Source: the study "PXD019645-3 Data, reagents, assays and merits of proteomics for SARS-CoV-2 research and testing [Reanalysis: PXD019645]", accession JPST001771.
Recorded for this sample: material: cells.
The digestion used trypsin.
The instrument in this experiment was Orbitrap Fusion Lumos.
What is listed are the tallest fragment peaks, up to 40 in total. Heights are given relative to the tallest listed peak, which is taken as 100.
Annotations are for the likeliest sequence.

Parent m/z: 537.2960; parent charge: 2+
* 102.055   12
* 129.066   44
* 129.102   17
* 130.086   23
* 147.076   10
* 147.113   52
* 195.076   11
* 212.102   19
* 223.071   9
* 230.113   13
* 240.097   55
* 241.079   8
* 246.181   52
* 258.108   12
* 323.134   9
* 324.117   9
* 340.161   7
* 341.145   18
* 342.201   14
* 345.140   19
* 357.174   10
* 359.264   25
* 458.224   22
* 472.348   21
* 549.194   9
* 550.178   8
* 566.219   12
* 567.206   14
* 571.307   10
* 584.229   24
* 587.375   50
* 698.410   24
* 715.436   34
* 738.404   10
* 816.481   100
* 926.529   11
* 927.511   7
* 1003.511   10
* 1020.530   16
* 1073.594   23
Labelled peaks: 816.48 [y7], 240.10 [b2-H2O], 246.18 [y2], 147.11 [y1], 587.38 [y5], 715.44 [y6], 359.26 [y3], 698.41 [y6-NH3], 584.23 [b5-H2O], 130.09 [y1-NH3], 458.22 [int(TQDL)], 472.35 [y4], 345.14 [int(TQD)], 341.15 [b3-H2O], 129.10 [y1-H2O], 342.20 [int(DLI)], 230.11 [a2], 258.11 [b2], 102.06 [a1], 926.53 [y8-H2O], 357.17 [int(QDL)], 241.08 [b2-NH3], 927.51 [y8-NH3]
Assignment: EQTQDLIVK
ID confidence: 0.99
Modifications: none
Chemical formula: C46H80N12O17
Calculated mass: 1072.5764 Da
Explained intensity: 73%
Bonds covered: 7 of 8
Neutral mass: 1072.577 Da
Stretches of unproven order: E1-Q2